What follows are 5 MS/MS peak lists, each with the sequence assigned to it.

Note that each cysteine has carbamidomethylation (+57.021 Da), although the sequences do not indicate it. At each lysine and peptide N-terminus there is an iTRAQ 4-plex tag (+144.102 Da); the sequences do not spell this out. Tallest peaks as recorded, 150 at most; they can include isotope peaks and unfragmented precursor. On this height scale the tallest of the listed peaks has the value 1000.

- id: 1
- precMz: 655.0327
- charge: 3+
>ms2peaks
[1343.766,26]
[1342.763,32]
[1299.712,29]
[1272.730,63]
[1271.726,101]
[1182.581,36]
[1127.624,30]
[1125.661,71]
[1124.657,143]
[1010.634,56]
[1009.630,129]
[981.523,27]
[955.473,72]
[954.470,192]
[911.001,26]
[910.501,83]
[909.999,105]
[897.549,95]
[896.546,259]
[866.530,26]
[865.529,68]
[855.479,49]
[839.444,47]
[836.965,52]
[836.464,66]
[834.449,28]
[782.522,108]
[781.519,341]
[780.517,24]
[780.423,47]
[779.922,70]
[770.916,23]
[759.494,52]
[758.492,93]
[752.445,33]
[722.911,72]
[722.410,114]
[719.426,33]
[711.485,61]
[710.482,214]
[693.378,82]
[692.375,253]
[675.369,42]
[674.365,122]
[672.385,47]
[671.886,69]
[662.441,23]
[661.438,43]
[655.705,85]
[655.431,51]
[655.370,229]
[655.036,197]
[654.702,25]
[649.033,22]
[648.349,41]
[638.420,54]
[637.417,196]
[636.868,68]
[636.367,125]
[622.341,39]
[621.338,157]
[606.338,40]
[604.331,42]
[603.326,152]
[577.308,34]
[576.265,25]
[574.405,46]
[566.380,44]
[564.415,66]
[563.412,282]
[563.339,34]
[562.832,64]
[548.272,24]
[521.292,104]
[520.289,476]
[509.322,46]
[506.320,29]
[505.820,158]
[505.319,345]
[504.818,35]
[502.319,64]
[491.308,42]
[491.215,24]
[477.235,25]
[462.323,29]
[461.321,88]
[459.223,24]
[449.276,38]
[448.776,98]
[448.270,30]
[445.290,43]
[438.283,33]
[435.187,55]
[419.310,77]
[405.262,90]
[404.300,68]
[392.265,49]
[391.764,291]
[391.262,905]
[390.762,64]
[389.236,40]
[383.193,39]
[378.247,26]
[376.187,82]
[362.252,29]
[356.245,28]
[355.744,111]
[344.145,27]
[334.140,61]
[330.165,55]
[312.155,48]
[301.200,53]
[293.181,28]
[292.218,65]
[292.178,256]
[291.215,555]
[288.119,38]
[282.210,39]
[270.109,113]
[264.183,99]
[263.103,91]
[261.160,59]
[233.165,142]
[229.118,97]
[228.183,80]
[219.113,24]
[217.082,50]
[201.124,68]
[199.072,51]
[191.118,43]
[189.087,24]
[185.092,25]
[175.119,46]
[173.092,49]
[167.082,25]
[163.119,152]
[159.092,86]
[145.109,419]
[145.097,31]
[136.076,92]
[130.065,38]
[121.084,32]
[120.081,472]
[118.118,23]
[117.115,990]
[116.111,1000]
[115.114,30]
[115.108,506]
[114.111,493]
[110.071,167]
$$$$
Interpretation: FLDTAFDLDAFKK (99%)
Theoretical neutral mass: 1962.0828 Da; Bond coverage: 12 of 12; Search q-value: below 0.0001; Source protein: 2-oxoglutarate dehydrogenase complex component E1 (Ogdh, Q60597)
Assigned peaks:
291.215 → y(1)
563.412 → y(2)
282.210 → y(2)++
710.482 → y(3)
355.744 → y(3)++
781.519 → y(4)
391.262 → y(4)++
896.546 → y(5)
448.776 → y(5)++
1009.630 → y(6)
505.319 → y(6)++
1124.657 → y(7)
562.832 → y(7)++
1271.726 → y(8)
636.367 → y(8)++
1342.763 → y(9)
671.886 → y(9)++
722.410 → y(10)++
779.922 → y(11)++
836.464 → y(12)++
292.178 → b(1)
405.262 → b(2)
520.289 → b(3)
621.338 → b(4)
692.375 → b(5)
839.444 → b(6)
954.470 → b(7)
1182.581 → b(9)
770.916 → y(11)-H2O++
603.326 → b(4)-H2O
674.365 → b(5)-H2O
264.183 → a(1)
649.033 → prec-H2O+++
655.036 → prec+++
145.097 → int(TA-CO)
173.092 → int(TA)
189.087 → int(DT-CO)
191.118 → int(AF-CO)
199.072 → int(DT-H2O)
201.124 → int(LD-CO)
217.082 → int(DT)
219.113 → int(AF)
229.118 → int(LD)
263.103 → int(FD)
270.109 → int(DTA-H2O)
288.119 → int(DTA)
312.155 → int(LDT-H2O)
330.165 → int(LDT)
334.140 → int(AFD)
344.145 → int(DLD)
376.187 → int(FDL)
435.187 → int(DTAF)
491.215 → int(FDLD)
491.308 → int(AFK)
606.338 → int(DAFK)
120.081 → immonium F
145.109 → intact tag
114.111 → reporter ion
115.108 → reporter ion
115.114 → reporter ion
116.111 → reporter ion
117.115 → reporter ion
118.118 → reporter ion 13C
121.084 → immonium F 13C
292.218 → y(1) 13C
293.181 → b(1) 13C
356.245 → y(3)++ 13C
391.764 → y(4)++ 13C
392.265 → y(4)++ 13C2
449.276 → y(5)++ 13C
505.820 → y(6)++ 13C
506.320 → y(6)++ 13C2
521.292 → b(3) 13C
563.339 → y(7)++ 13C
564.415 → y(2) 13C
604.331 → b(4)-H2O 13C
622.341 → b(4) 13C
636.868 → y(8)++ 13C
655.370 → prec+++ 13C
655.705 → prec+++ 13C2
672.385 → y(9)++ 13C
675.369 → b(5)-H2O 13C
693.378 → b(5) 13C
711.485 → y(3) 13C
722.911 → y(10)++ 13C
780.423 → y(11)++ 13C
782.522 → y(4) 13C
836.965 → y(12)++ 13C
897.549 → y(5) 13C
955.473 → b(7) 13C
1010.634 → y(6) 13C
1125.661 → y(7) 13C
1272.730 → y(8) 13C
1343.766 → y(9) 13C

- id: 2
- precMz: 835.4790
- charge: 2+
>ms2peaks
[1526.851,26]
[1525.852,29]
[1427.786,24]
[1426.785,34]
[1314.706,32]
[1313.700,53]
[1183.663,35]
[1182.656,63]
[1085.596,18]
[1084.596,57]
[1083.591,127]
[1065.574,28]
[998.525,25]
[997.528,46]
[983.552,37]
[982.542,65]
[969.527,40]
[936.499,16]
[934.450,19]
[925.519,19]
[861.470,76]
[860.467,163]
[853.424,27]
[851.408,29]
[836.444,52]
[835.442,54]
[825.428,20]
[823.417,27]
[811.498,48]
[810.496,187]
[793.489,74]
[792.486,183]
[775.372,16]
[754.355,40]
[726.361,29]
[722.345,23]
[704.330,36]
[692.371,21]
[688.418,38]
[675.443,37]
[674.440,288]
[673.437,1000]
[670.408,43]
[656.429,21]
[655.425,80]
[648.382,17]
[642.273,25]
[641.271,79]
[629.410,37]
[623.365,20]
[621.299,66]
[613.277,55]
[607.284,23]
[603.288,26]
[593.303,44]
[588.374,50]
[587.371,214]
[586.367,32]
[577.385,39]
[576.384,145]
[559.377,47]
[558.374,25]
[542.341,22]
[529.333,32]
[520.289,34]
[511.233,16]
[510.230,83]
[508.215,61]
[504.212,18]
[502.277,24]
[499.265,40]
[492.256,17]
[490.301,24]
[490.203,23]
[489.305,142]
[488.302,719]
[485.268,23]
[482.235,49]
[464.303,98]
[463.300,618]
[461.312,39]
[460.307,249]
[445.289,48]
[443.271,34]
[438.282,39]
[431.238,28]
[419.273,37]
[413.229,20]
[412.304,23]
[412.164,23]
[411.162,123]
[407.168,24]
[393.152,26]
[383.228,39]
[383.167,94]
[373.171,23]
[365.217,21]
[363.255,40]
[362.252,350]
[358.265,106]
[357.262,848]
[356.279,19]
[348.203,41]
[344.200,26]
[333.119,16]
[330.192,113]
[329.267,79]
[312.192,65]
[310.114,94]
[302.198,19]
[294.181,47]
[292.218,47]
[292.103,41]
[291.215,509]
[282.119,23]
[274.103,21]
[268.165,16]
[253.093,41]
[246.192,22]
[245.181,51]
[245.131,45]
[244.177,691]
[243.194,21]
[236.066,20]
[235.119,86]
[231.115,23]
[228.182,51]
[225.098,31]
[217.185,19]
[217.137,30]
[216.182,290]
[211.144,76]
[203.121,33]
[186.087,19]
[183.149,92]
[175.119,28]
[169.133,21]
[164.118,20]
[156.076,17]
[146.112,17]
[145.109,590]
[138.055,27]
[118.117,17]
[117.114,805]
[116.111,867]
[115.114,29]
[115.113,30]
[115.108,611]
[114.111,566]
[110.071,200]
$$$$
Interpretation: VIMVTGDHPITAK (99%)
Theoretical neutral mass: 1668.9476 Da; Bond coverage: 12 of 12; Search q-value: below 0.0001
Assigned peaks:
291.215 → y(1)
362.252 → y(2)
463.300 → y(3)
576.384 → y(4)
673.437 → y(5)
810.496 → y(6)
925.519 → y(7)
982.542 → y(8)
1083.591 → y(9)
1182.656 → y(10)
1313.700 → y(11)
1426.785 → y(12)
244.177 → b(1)
357.262 → b(2)
488.302 → b(3)
587.371 → b(4)
688.418 → b(5)
860.467 → b(7)
997.528 → b(8)
499.265 → b(8)++
445.289 → y(3)-H2O
558.374 → y(4)-H2O
655.425 → y(5)-H2O
792.486 → y(6)-H2O
1065.574 → y(9)-H2O
670.408 → b(5)-H2O
216.182 → a(1)
329.267 → a(2)
460.307 → a(3)
559.377 → a(4)
969.527 → a(8)
183.149 → int(PI-CO)
203.121 → int(MV-CO)
211.144 → int(PI)
217.137 → int(IM-CO)
225.098 → int(DH-CO)
231.115 → int(MV)
235.119 → int(HP)
245.131 → int(IM)
253.093 → int(DH)
274.103 → int(TGD)
294.181 → int(PIT-H2O)
310.114 → int(GDH)
312.192 → int(PIT)
344.200 → int(IMV)
348.203 → int(HPI)
373.171 → int(VTGD)
383.228 → int(PITA)
407.168 → int(GDHP)
411.162 → int(TGDH)
110.071 → immonium H
145.109 → intact tag
114.111 → reporter ion
115.108 → reporter ion
115.113 → reporter ion
115.114 → reporter ion
116.111 → reporter ion
117.114 → reporter ion
118.117 → reporter ion 13C
146.112 → intact tag 13C
217.185 → a(1) 13C
245.181 → b(1) 13C
292.218 → y(1) 13C
358.265 → b(2) 13C
363.255 → y(2) 13C
412.164 → int(TGDH) 13C
461.312 → a(3) 13C
464.303 → y(3) 13C
489.305 → b(3) 13C
577.385 → y(4) 13C
588.374 → b(4) 13C
656.429 → y(5)-H2O 13C
674.440 → y(5) 13C
675.443 → y(5) 13C2
793.489 → y(6)-H2O 13C
811.498 → y(6) 13C
861.470 → b(7) 13C
983.552 → y(8) 13C
998.525 → b(8) 13C
1084.596 → y(9) 13C
1085.596 → y(9) 13C2
1183.663 → y(10) 13C
1314.706 → y(11) 13C
1427.786 → y(12) 13C

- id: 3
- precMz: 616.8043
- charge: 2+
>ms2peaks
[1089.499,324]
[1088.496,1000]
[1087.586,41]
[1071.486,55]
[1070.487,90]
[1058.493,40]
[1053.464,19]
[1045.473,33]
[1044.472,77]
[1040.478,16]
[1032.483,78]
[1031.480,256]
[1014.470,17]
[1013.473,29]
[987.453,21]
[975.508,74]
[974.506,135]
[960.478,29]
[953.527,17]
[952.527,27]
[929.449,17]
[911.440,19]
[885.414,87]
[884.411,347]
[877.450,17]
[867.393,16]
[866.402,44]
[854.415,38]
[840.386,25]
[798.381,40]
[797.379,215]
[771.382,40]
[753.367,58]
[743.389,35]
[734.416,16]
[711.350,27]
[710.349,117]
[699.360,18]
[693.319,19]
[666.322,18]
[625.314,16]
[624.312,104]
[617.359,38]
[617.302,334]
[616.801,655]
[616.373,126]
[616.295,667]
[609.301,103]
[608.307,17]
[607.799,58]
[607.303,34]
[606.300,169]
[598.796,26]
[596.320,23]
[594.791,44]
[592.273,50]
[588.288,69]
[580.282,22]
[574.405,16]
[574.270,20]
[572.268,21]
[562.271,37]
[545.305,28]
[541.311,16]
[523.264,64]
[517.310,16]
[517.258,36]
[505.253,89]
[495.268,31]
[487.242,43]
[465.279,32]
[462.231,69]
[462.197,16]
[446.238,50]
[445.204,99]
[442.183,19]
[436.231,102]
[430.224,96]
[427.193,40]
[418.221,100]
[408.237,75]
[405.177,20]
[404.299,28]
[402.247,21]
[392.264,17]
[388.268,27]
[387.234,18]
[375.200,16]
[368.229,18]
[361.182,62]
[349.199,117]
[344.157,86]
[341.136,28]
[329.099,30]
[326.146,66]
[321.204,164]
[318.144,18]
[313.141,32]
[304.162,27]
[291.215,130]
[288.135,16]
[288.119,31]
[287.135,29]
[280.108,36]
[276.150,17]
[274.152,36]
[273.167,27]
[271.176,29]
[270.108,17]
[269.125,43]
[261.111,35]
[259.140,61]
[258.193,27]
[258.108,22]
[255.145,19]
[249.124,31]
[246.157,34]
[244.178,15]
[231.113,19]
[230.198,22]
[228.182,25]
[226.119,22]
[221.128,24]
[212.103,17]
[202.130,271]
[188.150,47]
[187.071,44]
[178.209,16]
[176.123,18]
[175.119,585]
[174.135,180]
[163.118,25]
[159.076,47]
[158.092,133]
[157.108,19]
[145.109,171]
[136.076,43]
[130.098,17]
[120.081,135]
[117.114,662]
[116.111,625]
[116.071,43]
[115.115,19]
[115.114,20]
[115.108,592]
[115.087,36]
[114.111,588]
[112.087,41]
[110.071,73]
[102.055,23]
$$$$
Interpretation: GFSSTFTGER (99%)
Theoretical neutral mass: 1231.5955 Da; Bond coverage: 9 of 9; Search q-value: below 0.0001; Source protein: Corrinoid adenosyltransferase MMAB (Mmab, Q9D273)
Assigned peaks:
175.119 → y(1)
304.162 → y(2)
361.182 → y(3)
462.231 → y(4)
609.301 → y(5)
710.349 → y(6)
797.379 → y(7)
884.411 → y(8)
1031.480 → y(9)
202.130 → b(1)
349.199 → b(2)
436.231 → b(3)
523.264 → b(4)
624.312 → b(5)
771.382 → b(6)
929.449 → b(8)
1058.493 → b(9)
157.108 → y(1)-H2O
158.092 → y(1)-NH3
287.135 → y(2)-NH3
344.157 → y(3)-NH3
445.204 → y(4)-NH3
592.273 → y(5)-NH3
693.319 → y(6)-NH3
866.402 → y(8)-H2O
867.393 → y(8)-NH3
1013.473 → y(9)-H2O
418.221 → b(3)-H2O
505.253 → b(4)-H2O
606.300 → b(5)-H2O
753.367 → b(6)-H2O
854.415 → b(7)-H2O
911.440 → b(8)-H2O
1040.478 → b(9)-H2O
174.135 → a(1)
321.204 → a(2)
408.237 → a(3)
495.268 → a(4)
596.320 → a(5)
743.389 → a(6)
607.799 → prec-H2O++
616.801 → prec++
159.076 → int(TG)
187.071 → int(GE)
221.128 → int(TF-CO)
231.113 → int(TF-H2O)
249.124 → int(TF)
270.108 → int(TGE-H2O)
288.119 → int(TGE)
102.055 → immonium E
112.087 → immonium R-NH3
120.081 → immonium F
145.109 → intact tag
114.111 → reporter ion
115.108 → reporter ion
115.114 → reporter ion
115.115 → reporter ion
116.111 → reporter ion
117.114 → reporter ion
176.123 → y(1) 13C
607.303 → b(5)-H2O 13C
608.307 → b(5)-H2O 13C2
617.302 → prec++ 13C
625.314 → b(5) 13C
711.350 → y(6) 13C
798.381 → y(7) 13C
885.414 → y(8) 13C
1014.470 → y(9)-H2O 13C
1032.483 → y(9) 13C

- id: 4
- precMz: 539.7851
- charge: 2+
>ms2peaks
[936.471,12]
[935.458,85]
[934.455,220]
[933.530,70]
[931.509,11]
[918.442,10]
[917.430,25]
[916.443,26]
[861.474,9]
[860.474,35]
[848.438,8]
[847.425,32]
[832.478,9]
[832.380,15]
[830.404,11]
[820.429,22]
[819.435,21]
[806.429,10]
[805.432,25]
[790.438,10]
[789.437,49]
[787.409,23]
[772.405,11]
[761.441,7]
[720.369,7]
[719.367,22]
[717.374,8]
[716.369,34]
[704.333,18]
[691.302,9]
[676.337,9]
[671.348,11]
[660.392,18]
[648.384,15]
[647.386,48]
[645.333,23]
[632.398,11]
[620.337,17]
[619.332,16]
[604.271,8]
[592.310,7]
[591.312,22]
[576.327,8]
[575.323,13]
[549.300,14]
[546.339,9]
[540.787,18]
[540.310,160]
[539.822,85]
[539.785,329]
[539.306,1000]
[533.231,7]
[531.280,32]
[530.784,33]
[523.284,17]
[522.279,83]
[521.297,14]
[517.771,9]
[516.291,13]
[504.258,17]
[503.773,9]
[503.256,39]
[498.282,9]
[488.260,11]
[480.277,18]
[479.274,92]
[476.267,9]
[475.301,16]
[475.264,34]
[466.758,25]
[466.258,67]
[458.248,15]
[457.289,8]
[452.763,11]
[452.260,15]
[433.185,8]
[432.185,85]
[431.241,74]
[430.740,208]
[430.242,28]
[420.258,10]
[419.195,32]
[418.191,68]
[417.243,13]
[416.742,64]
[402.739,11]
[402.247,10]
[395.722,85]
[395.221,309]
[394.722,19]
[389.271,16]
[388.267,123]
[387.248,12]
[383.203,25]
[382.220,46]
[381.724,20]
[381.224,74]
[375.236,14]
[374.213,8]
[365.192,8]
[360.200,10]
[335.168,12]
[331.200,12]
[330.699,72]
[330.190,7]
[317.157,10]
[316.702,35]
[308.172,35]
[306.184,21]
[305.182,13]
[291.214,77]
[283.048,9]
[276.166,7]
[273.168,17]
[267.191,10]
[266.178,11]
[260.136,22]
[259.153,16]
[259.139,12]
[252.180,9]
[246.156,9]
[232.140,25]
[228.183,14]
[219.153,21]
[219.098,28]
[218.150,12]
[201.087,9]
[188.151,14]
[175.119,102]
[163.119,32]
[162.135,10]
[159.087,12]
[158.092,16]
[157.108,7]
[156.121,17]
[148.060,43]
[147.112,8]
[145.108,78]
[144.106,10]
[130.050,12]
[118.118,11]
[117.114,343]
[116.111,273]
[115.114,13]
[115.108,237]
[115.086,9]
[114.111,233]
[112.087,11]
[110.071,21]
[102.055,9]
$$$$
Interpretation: SQQSEVTR (90%)
Theoretical neutral mass: 1077.5536 Da; Bond coverage: 6 of 7; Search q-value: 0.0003; Source protein: SH3 domain-binding glutamic acid-rich-like protein 3 (Sh3bgrl3, Q91VW3)
Assigned peaks:
175.119 → y(1)
276.166 → y(2)
375.236 → y(3)
591.312 → y(5)
719.367 → y(6)
847.425 → y(7)
232.140 → b(1)
360.200 → b(2)
488.260 → b(3)
704.333 → b(5)
157.108 → y(1)-H2O
158.092 → y(1)-NH3
259.139 → y(2)-NH3
830.404 → y(7)-NH3
676.337 → a(5)
530.784 → prec-H2O++
539.785 → prec++
102.055 → immonium E
112.087 → immonium R-NH3
145.108 → intact tag
114.111 → reporter ion
115.108 → reporter ion
115.114 → reporter ion
116.111 → reporter ion
117.114 → reporter ion
118.118 → reporter ion 13C
592.310 → y(5) 13C
720.369 → y(6) 13C

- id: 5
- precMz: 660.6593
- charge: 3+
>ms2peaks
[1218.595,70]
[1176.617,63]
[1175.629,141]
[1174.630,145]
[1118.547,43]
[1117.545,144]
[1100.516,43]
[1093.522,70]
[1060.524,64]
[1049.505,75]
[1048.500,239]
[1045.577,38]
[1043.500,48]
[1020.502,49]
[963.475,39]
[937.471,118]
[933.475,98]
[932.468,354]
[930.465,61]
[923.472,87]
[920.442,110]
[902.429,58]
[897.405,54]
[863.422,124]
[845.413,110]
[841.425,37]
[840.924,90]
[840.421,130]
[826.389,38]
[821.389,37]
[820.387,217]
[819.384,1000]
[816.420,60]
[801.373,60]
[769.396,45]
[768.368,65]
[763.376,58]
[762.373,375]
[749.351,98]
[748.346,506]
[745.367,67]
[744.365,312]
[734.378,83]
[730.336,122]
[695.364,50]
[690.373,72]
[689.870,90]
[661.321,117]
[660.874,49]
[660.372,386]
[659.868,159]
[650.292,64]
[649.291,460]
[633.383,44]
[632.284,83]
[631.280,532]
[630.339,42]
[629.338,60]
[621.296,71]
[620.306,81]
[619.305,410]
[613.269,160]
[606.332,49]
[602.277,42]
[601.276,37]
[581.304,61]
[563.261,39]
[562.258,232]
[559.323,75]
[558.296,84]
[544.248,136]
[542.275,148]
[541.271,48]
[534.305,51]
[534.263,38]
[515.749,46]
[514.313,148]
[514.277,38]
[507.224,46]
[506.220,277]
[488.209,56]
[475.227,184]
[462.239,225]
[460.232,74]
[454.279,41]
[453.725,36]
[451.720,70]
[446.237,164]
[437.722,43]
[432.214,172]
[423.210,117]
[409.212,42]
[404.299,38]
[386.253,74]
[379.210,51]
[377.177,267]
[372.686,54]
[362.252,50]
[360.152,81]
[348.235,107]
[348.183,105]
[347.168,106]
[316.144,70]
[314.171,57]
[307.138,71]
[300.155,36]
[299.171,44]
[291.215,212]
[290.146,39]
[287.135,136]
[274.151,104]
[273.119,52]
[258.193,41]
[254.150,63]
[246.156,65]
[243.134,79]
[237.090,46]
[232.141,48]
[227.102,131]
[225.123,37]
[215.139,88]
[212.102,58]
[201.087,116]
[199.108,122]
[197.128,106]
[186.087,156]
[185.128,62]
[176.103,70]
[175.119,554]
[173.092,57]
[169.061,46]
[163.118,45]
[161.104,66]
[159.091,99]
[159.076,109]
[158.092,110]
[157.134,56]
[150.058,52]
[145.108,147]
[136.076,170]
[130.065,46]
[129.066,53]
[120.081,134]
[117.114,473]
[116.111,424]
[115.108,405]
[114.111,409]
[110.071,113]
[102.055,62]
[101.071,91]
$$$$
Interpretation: ESNSSLTGQLAELESDR (99%)
Theoretical neutral mass: 1978.9565 Da; Bond coverage: 15 of 16; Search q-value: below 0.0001; Source protein: Coiled-coil domain-containing protein 136 (Ccdc136, Q3TVA9)
Assigned peaks:
175.119 → y(1)
290.146 → y(2)
377.177 → y(3)
506.220 → y(4)
619.305 → y(5)
748.346 → y(6)
819.384 → y(7)
932.468 → y(8)
1060.524 → y(9)
1117.545 → y(10)
1218.595 → y(11)
274.151 → b(1)
475.227 → b(3)
562.258 → b(4)
649.291 → b(5)
762.373 → b(6)
863.422 → b(7)
920.442 → b(8)
1048.500 → b(9)
158.092 → y(1)-NH3
273.119 → y(2)-NH3
360.152 → y(3)-NH3
488.209 → y(4)-H2O
602.277 → y(5)-NH3
730.336 → y(6)-H2O
801.373 → y(7)-H2O
1043.500 → y(9)-NH3
1100.516 → y(10)-NH3
544.248 → b(4)-H2O
631.280 → b(5)-H2O
744.365 → b(6)-H2O
845.413 → b(7)-H2O
902.429 → b(8)-H2O
246.156 → a(1)
534.263 → a(4)
621.296 → a(5)
734.378 → a(6)
1020.502 → a(9)
157.134 → int(LA-CO)
159.076 → int(TG)
173.092 → int(AE-CO)
185.128 → int(LA)
186.087 → int(GQ)
197.128 → int(LT-H2O)
201.087 → int(AE)
215.139 → int(LT)
225.123 → int(EL-H2O)
243.134 → int(EL)
287.135 → int(TGQ)
299.171 → int(GQL)
314.171 → int(LAE)
101.071 → immonium Q
102.055 → immonium E
145.108 → intact tag
114.111 → reporter ion
115.108 → reporter ion
116.111 → reporter ion
117.114 → reporter ion
507.224 → y(4) 13C
563.261 → b(4) 13C
620.306 → y(5) 13C
632.284 → b(5)-H2O 13C
650.292 → b(5) 13C
745.367 → b(6)-H2O 13C
749.351 → y(6) 13C
763.376 → b(6) 13C
820.387 → y(7) 13C
821.389 → y(7) 13C2
933.475 → y(8) 13C
1049.505 → b(9) 13C
1118.547 → y(10) 13C

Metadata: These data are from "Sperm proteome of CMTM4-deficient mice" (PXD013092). Sample source (organism): Mus musculus. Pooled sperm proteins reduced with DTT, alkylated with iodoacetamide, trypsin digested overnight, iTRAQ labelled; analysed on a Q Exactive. Sample conditions: material: sperm; itraq mix: Cmtm4 knockout and wild type. Peptides were produced with trypsin as the protease. Spectra from Q Exactive.